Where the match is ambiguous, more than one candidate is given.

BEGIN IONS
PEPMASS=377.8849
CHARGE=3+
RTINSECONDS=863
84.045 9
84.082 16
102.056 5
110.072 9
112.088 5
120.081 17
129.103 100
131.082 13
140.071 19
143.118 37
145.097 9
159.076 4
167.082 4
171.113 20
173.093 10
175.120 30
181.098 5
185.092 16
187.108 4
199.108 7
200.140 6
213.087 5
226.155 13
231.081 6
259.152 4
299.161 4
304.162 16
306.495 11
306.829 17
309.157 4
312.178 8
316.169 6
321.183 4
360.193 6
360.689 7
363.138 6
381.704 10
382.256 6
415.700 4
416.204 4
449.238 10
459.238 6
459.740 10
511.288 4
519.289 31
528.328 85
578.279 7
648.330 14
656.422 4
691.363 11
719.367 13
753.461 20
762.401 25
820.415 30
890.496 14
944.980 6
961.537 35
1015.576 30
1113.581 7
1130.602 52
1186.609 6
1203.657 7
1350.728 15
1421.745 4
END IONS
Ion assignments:
84.045,immonium E-H2O
84.082,immonium K-NH3
102.056,immonium E
110.072,immonium H
112.088,immonium R-NH3
143.118,a2
171.113,b2
175.120,y1
312.178,y2
321.183,y8+++
381.704,y6++
449.238,y3
578.279,y4
691.363,y5
762.401,y6
890.496,y7
961.537,y8
Possible peptides:
#1 AVAKALEHHR (99%)
Formula: C49H82N18O13
Theoretical neutral mass: 1130.6309 Da
Precursor error: +1.8 ppm
Cleavages seen: 8 of 9
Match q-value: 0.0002
Protein match: MICOS complex subunit MIC60 (IMMT, Q16891)
Protein positions: 448-457
Species: Homo sapiens
Order taken from the database: A1-V2

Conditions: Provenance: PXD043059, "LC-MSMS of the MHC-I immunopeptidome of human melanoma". Source organism: Homo sapiens. Recorded for this sample: extract: MHC class I immunoprecipitated peptides. Digestion protocol: none (no protease). Spectra from orbitrap.